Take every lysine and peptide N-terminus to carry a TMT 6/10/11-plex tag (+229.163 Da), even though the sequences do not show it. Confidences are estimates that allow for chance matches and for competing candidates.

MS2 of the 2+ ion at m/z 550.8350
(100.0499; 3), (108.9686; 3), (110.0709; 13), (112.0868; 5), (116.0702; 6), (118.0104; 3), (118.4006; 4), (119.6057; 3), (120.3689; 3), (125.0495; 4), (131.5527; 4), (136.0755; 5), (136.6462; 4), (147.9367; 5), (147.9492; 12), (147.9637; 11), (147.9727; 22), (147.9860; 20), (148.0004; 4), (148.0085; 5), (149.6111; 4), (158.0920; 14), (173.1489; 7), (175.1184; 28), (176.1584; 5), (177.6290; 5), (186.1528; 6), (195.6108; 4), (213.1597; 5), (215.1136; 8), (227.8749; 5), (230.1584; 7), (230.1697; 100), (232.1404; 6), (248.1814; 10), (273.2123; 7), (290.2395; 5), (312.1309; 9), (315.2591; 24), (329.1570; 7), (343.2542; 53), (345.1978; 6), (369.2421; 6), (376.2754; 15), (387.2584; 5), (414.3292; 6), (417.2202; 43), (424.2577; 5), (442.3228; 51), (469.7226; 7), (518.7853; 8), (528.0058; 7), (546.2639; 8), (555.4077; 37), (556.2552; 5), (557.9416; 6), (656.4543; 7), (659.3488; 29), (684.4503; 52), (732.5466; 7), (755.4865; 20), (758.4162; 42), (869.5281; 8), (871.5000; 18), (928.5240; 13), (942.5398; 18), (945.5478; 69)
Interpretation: LVLEANGR
P(correct): 99%
Also possible: n/a
Calculated monoisotopic mass: 1099.6552 Da
Share of listed intensity explained: 57%
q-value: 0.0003
Observed mass: 1099.655 Da
Order taken from the database: none
Assigned peaks:
112.09,R-NH3 immonium
158.09,y_1-NH3
175.12,y_1
213.16,int. VL
215.11,y_2-NH3
230.17,intact tag
232.14,y_2
315.26,a_1
329.16,y_3-NH3
343.25,b_1
414.33,a_2
417.22,y_4
442.32,b_2
546.26,y_5
555.41,b_3
656.45,a_4
659.35,y_6
684.45,b_4
755.49,b_5
758.42,y_7
869.53,b_6

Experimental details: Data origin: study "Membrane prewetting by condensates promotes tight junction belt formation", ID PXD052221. This one is from Canis lupus familiaris. Conditions of this sample: strain: MDCK-II. Protein cleavage by trypsin. Instrument used: Orbitrap Fusion Lumos.